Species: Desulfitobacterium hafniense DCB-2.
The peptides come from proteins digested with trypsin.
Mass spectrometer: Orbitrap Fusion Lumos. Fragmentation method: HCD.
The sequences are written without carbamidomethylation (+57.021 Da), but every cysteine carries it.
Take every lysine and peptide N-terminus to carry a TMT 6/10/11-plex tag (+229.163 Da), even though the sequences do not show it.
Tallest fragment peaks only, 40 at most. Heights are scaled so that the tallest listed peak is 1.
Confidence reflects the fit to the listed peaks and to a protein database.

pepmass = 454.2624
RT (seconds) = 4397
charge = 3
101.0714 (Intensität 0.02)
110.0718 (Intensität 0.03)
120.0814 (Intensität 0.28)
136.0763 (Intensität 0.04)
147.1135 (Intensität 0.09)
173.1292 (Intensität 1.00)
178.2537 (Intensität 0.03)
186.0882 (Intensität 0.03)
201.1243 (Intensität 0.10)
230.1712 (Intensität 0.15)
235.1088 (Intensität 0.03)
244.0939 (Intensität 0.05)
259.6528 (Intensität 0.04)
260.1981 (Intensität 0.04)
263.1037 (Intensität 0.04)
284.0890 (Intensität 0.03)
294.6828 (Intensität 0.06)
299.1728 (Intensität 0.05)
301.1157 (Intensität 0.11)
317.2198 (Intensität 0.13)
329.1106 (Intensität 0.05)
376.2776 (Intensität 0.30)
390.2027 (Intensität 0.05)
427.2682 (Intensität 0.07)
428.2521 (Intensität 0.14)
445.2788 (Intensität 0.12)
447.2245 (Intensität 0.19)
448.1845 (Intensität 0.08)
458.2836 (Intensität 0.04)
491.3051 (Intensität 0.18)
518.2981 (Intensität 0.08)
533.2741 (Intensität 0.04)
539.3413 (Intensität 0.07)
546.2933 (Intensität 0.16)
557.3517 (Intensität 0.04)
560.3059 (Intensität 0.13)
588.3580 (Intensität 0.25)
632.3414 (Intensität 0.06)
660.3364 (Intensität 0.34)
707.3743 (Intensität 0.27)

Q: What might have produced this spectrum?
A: CGVNLPDK
Est. probability: 99%

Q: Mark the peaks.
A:
230.1712 → cleaved tag
294.6828 → y(3)(2+)
376.2776 → y(1)
390.2027 → b(1)
447.2245 → b(2)
491.3051 → y(2)
518.2981 → a(3)
546.2933 → b(3)
588.3580 → y(3)
632.3414 → a(4)
660.3364 → b(4)

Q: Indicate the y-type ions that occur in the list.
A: y1, y2 and y3.